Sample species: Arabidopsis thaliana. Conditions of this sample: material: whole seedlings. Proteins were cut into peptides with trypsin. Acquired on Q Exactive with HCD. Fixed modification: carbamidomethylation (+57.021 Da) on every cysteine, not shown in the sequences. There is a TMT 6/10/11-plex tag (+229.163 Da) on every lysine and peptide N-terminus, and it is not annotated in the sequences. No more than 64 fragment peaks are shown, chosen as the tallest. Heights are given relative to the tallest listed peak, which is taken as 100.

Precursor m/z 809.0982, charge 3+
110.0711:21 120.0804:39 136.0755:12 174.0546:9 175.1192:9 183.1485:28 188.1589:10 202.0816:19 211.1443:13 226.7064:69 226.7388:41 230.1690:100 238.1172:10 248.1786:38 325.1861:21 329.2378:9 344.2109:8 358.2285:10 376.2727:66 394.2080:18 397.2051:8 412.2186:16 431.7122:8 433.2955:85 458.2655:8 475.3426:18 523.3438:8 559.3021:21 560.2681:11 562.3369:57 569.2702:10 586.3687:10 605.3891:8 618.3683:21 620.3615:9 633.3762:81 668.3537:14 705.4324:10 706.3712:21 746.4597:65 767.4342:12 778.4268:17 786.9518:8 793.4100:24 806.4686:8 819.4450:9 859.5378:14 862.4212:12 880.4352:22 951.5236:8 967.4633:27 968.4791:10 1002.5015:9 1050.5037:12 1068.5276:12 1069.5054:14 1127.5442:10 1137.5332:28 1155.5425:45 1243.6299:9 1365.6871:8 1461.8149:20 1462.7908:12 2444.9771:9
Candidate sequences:
1) NNTFSSSTSPINSLLAEGK | 0.99
Modifications: only the fixed ones
Formula: C99[13C]8H175N25[15N]2O36
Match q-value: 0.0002
Precursor neutral mass: 2424.273 Da
What each peak is: 376.2727 y1, 433.2955 y2, 562.3369 y3, 633.3762 y4, 746.4597 y5, 859.5378 y6, 344.2109 b1, 559.3021 b3, 706.3712 b4, 793.4100 b5, 880.4352 b6, 967.4633 b7, 1068.5276 b8, 1155.5425 b9, 1365.6871 b11, 862.4212 b6-H2O, 1050.5037 b8-H2O, 1137.5332 b9-H2O, 1127.5442 a9, 183.1485 internal PI-CO, 202.0816 internal NS, 211.1443 internal PI, 325.1861 internal PIN, 412.2186 internal SPIN, 120.0804 Imm-F, 230.1690 whole tag, 968.4791 b7 isotope